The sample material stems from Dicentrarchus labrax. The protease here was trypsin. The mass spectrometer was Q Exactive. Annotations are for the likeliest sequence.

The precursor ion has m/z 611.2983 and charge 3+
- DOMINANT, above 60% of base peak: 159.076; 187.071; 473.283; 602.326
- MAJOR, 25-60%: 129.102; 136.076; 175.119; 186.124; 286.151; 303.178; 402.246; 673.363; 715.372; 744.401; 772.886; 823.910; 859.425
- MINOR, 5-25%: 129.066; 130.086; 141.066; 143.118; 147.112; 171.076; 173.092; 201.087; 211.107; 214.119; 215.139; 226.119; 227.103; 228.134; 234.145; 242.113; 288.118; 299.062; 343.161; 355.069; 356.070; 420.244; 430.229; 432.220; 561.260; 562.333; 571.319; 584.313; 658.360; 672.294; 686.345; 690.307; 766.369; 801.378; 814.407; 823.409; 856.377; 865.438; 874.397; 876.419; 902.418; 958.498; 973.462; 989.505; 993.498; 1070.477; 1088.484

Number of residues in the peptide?
Its length is 17 residues.

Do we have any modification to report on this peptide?
Nope.

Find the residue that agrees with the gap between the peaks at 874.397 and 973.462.
The spacing comes out at 99.065. That corresponds to valine (V), residue mass 99.068.

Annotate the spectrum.
175.119 [y1+ +R], 303.178 [y2+ +Q], 402.246 [y3+ +V], 473.283 [y4+ +A], 602.326 [y5+ +E], 673.363 [y6+ +A], 744.401 [y7+ +A], 859.425 [y8+ +D], 958.498 [y9+ +V], 715.372 [y13++], 772.886 [y14++ +D], 823.409 [y15++ +T], 187.071 [b2+ +DA], 288.118 [b3+ +T], 874.397 [b8+], 973.462 [b9+ +V], 1088.484 [b10+ +D], 286.151 [y2-NH3+], 584.313 [y5-H2O+], 814.407 [y15-H2O++], 856.377 [b8-H2O+], 1070.477 [b10-H2O+], 159.076 [a2+], 173.092 [internal AT], 201.087 [internal AE], 228.134 [internal VQ], 343.161 [internal AAEA], 823.910 [y15++ iso1]

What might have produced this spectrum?
DATDDRVTVDAAEAVQR 0.99

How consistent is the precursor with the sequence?
theoretical_mz=611.2975; error=+1.2 ppm.

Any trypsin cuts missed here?
Total missed: 1 (after R6).